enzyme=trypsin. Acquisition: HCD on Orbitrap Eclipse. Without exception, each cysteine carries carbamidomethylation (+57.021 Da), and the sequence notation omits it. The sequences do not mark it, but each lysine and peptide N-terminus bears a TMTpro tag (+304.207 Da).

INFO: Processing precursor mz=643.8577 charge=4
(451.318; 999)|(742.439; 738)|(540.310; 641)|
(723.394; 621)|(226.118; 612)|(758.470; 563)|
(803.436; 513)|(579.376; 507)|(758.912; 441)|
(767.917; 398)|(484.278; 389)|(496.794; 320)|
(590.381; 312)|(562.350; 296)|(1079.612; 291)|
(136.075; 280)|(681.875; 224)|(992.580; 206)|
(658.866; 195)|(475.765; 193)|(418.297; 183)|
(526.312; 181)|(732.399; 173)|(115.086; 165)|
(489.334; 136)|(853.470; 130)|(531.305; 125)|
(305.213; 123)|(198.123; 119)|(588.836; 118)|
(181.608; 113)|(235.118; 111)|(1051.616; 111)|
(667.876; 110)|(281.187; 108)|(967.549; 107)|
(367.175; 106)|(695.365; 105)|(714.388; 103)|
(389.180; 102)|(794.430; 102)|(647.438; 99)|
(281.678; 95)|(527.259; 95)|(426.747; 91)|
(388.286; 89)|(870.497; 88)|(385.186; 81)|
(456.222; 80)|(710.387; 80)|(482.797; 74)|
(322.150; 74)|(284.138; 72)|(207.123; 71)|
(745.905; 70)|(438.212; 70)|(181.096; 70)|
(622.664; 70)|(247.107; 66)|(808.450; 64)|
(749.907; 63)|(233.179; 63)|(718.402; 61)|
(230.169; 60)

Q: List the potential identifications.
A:
1. IATPAPHSPWTAAPQYQK | 99%

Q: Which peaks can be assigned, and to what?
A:
| m/z | ion |
|---|---|
| 136.075 | imm. Y |
| 198.123 | internal PQ-CO |
| 207.123 | internal PH-CO |
| 226.118 | internal PQ |
| 235.118 | internal PH |
| 281.678 | y_2-NH3²⁺ |
| 284.138 | internal PW |
| 305.213 | intact tag |
| 322.150 | internal PHS |
| 367.175 | internal PWT-H2O |
| 385.186 | internal PWT |
| 389.180 | internal PQY |
| 418.297 | b_1 |
| 451.318 | y_1 |
| 456.222 | internal PWTA |
| 475.765 | y_5-NH3²⁺ |
| 484.278 | y_5²⁺ |
| 489.334 | b_2 |
| 496.794 | b_7²⁺ |
| 527.259 | internal PWTAA |
| 531.305 | b_8-H2O²⁺ |
| 540.310 | b_8²⁺ |
| 562.350 | y_2-NH3 |
| 579.376 | y_2 |
| 588.836 | b_9²⁺ |
| 590.381 | b_3 |
| 681.875 | b_10²⁺ |
| 695.365 | y_16³⁺ |
| 723.394 | b_11-H2O²⁺ |
| 732.399 | b_11²⁺ |
| 742.439 | y_3 |
| 758.470 | b_5 |
| 758.912 | b_12-H2O²⁺ |
| 767.917 | b_12²⁺ |
| 794.430 | b_13-H2O²⁺ |
| 803.436 | b_13²⁺ |
| 853.470 | y_4-NH3 |
| 870.497 | y_4 |
| 967.549 | y_5 |
| 992.580 | b_7 |
| 1051.616 | a_8 |
| 1079.612 | b_8 |

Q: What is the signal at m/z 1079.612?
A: For m/z 1079.612, the assignment is b_8: the first 8 residues (IATPAPHS), charge 1+.